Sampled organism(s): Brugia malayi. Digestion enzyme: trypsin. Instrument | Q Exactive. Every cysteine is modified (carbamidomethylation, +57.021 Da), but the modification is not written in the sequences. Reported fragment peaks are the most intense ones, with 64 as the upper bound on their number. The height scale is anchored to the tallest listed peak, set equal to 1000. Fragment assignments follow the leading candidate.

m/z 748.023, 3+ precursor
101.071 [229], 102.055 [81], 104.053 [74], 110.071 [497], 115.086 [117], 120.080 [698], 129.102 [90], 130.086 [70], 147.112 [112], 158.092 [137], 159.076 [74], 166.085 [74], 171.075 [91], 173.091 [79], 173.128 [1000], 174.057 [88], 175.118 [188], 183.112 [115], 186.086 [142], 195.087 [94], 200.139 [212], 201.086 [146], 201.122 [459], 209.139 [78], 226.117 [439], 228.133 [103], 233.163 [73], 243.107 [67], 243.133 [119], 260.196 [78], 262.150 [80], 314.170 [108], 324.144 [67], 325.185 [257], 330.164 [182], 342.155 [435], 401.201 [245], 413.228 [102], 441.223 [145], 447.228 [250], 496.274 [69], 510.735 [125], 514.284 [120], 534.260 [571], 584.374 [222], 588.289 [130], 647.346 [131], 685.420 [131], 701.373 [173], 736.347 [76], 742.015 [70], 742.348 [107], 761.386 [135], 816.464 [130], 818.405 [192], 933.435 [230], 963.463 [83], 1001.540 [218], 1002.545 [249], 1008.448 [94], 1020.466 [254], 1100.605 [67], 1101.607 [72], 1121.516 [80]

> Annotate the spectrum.
y1 +R (175.118) | y2 +S (262.150) | y4 +GQ (447.228) | y5 +S (534.260) | y6 +L (647.346) | y7 +N (761.386) | y8 +G (818.405) | y9 +N[+0.9840] (933.435) | y10 +S (1020.466) | y10(2+) (510.735) | y11 +T (1121.516) | b3 +FGH (342.155) | b4 +V (441.223) | b5 +F (588.289) | b6 +L (701.373) | b8 +FD (963.463) | y1-NH3 (158.092) | b3-H2O (324.144) | a4 (413.228) | p-H2O(3+) (742.015) | p-NH3(3+) (742.348) | internal TG (159.076) | internal LS-CO (173.128) | internal LS-H2O (183.112) | internal GQ (186.086) | internal GH (195.087) | internal NL-CO (200.139) | internal LS (201.122) | internal NL (228.133) | immonium Q (101.071) | immonium H (110.071) | immonium F (120.080)

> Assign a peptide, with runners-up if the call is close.
FGHVFLFDTGTSN[+0.9840]GNLSGQSR
Probability: 99%

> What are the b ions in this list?
b3, b4, b5, b6 and b8.

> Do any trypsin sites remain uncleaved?
None present.

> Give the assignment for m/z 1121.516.
The peak at m/z 1121.516 belongs to y11, i.e. the last 11 residues (TSNGNLSGQSR), charge 1+.